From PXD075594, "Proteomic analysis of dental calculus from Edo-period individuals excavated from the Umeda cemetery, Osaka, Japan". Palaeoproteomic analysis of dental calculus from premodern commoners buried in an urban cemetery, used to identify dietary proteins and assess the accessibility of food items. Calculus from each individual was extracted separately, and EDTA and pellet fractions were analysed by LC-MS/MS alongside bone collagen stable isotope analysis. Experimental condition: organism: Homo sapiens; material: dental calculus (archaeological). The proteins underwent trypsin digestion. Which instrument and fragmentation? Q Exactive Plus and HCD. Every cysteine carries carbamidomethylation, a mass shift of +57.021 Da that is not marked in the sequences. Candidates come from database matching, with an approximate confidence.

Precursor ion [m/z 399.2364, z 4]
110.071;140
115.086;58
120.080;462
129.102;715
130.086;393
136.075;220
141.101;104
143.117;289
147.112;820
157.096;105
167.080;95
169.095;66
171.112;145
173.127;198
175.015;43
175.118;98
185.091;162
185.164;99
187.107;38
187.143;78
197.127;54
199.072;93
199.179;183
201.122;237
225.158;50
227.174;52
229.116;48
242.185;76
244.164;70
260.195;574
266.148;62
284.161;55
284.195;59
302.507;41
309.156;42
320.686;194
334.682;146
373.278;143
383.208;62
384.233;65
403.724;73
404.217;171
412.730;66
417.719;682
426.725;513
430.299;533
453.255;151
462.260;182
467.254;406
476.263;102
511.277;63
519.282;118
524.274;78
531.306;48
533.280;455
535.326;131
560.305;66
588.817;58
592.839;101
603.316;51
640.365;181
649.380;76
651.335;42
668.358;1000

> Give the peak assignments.
668.358 -> b6+ | 147.112 -> y1+ | 129.102 -> y1-H2O+ | 417.719 -> b8-H2O++ | 260.195 -> y2+ | 430.299 -> y4+ | 426.725 -> b8++ | 120.080 -> imm. F | 533.280 -> b10++ | 467.254 -> b9-H2O++ | 130.086 -> y1-NH3+ | 143.117 -> internal GL-CO | 199.179 -> internal II-CO | 640.365 -> a6+ | 185.091 -> internal PS | 334.682 -> b6++ | 171.112 -> internal GL | 373.278 -> y3+ | 110.071 -> imm. H | 157.096 -> internal VG | 476.263 -> b9++ | 167.080 -> internal PS-H2O | 187.143 -> y3++ | 524.274 -> b10-H2O++ | 242.185 -> y2-H2O+ | 169.095 -> internal SV-H2O | 384.233 -> b4+ | 266.148 -> internal PSV-H2O | 383.208 -> b7++ | 284.195 -> internal GII | 284.161 -> internal PSV | 227.174 -> internal II | 531.306 -> b5+ | 651.335 -> b6-NH3+ | 187.107 -> internal SV

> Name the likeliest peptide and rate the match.
GGLRFHPSVNVGIIK
Estimated confidence: 99%